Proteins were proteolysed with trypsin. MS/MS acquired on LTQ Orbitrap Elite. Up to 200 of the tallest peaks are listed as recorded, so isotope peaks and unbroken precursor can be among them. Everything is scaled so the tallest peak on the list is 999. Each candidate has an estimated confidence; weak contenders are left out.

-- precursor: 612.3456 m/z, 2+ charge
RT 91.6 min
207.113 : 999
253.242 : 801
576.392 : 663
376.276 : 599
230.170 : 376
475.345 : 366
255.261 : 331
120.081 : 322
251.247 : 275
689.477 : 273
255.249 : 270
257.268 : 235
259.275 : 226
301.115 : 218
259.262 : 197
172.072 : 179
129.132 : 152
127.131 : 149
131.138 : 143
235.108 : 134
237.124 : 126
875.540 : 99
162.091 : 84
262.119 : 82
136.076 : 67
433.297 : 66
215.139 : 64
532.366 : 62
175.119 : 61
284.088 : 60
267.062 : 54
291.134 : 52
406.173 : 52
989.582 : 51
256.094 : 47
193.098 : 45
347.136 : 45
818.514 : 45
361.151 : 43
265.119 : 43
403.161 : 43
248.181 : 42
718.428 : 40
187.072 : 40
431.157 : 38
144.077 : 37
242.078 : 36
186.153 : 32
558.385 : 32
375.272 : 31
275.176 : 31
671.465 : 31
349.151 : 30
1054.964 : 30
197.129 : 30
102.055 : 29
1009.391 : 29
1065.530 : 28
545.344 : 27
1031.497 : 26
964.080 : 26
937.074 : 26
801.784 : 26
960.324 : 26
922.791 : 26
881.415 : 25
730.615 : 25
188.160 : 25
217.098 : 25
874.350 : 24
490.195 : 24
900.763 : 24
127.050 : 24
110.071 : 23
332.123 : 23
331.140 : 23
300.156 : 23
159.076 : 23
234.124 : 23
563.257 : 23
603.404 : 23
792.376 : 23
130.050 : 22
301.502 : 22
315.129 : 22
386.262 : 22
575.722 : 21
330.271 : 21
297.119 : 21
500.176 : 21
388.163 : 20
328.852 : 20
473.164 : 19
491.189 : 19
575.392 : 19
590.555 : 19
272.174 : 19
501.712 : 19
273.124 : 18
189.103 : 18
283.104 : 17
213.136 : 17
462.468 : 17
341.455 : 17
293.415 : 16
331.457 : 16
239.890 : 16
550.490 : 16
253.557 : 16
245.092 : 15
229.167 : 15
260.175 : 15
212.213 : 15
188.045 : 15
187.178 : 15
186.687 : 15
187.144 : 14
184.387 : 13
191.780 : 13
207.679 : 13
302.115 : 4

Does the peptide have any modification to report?
Yes, record a TMT 6/10/11-plex tag on K9.

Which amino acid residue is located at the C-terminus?
Lysine (K)

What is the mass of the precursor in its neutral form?
Taking the proton mass 1.00728 off the m/z and then multiplying by 2 gives 1222.677 Da.

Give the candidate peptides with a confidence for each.
SFNGELTVK(tmt), 99%

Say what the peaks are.
102.055 imm. E
120.081 imm. F
127.131 tag reporter
129.132 tag reporter
131.138 tag reporter
144.077 int. NG-CO
159.076 int. GE-CO
172.072 int. NG
187.072 int. GE
187.144 int. LT-CO
197.129 int. LT-H2O
207.113 a2
215.139 int. LT
217.098 b2-H2O
230.170 intact tag
234.124 int. FN-CO
235.108 b2
262.119 int. FN
283.104 int. NGE-H2O
300.156 int. GEL
301.115 int. NGE
302.115 int. NGE iso1
331.140 b3-H2O
332.123 b3-NH3
349.151 b3
376.276 y1
388.163 b4-H2O
406.173 b4
475.345 y2
558.385 y3-H2O
576.392 y3
671.465 y4-H2O
689.477 y4
818.514 y5
875.540 y6
989.582 y7

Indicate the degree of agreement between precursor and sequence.
The theoretical value, m/z 612.3453, yields a relative error of +0.5 ppm.

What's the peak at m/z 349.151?
The m/z 349.151 peak is b3, meaning the first 3 residues (SFN), charge 1+.